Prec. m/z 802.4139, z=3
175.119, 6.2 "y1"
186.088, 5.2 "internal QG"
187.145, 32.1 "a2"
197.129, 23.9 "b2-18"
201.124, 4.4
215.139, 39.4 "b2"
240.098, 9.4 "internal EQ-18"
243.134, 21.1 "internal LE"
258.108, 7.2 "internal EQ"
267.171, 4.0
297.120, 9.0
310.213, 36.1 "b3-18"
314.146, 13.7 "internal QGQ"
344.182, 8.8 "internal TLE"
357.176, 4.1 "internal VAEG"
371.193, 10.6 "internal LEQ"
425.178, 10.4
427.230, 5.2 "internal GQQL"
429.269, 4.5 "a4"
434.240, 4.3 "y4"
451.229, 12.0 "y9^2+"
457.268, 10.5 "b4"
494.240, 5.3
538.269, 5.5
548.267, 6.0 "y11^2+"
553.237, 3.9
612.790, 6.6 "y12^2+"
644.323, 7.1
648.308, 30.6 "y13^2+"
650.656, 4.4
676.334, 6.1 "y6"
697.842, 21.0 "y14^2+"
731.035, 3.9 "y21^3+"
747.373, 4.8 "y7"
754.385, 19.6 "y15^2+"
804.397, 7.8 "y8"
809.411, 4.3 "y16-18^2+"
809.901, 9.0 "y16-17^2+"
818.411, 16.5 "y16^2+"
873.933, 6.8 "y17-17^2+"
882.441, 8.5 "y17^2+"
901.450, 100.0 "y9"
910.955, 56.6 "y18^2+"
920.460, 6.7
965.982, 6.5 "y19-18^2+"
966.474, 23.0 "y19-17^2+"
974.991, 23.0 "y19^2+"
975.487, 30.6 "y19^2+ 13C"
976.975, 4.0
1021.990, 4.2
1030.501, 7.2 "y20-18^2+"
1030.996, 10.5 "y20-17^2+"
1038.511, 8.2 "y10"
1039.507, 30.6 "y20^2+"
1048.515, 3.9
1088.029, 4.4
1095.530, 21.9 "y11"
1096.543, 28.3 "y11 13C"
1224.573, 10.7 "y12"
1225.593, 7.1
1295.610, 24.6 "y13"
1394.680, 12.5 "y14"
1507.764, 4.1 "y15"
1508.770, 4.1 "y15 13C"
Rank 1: LTLEQGQQLVAEGHPGANQASTR
Confidence in the match: 0.99
Mods: none; Elemental formula: C100H165N33O36; Calculated mass: 2404.2095 Da; Error: +4.3 ppm; Protein match: Spectrin beta chain (Sptbn2, Q68FG2); Protein positions: 699-721; Observed mass: 2404.220 Da; Residues whose order the peaks leave open: L1-T2, N18-Q19, A20-T22

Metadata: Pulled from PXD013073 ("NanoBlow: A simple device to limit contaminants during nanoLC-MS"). Species of origin: Mus musculus. Peptides were generated by digestion with trypsin. The measurements used Q Exactive as the mass spectrometer and HCD for fragmentation.